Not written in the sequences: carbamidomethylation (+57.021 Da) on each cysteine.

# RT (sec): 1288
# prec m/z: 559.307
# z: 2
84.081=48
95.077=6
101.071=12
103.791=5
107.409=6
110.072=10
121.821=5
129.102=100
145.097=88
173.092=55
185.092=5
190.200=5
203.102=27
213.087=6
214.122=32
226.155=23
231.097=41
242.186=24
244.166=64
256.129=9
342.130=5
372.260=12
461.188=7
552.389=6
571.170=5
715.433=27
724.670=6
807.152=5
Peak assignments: immonium K-17 at 84.081 | y1-18 at 129.102 | a2 at 145.097 | b2 at 173.092 | y2-18 at 226.155 | y2 at 244.166 | b3-18 at 256.129 | y3 at 372.260 | int. TETE at 461.188 | y6 at 715.433
Call: TATETEIKPK
Conf.: good
Also possible: none in contention
PTMs: none
Formula: C48H84N12O18
Calculated monoisotopic mass: 1116.6027 Da
Bond coverage: 4 of 9
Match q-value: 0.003
Protein: General transcriptional corepressor TUP1 (TUP1, P16649)
Position in protein: 261-270
Order not shown by the fragments: T1-A2, T3-E4, T5-I7, P9-K10

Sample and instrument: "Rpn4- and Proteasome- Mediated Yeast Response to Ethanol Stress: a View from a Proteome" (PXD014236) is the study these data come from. Species sampled: Saccharomyces cerevisiae. Sample conditions: medium: YPD. Proteins were digested with trypsin. Measured on Q Exactive HF.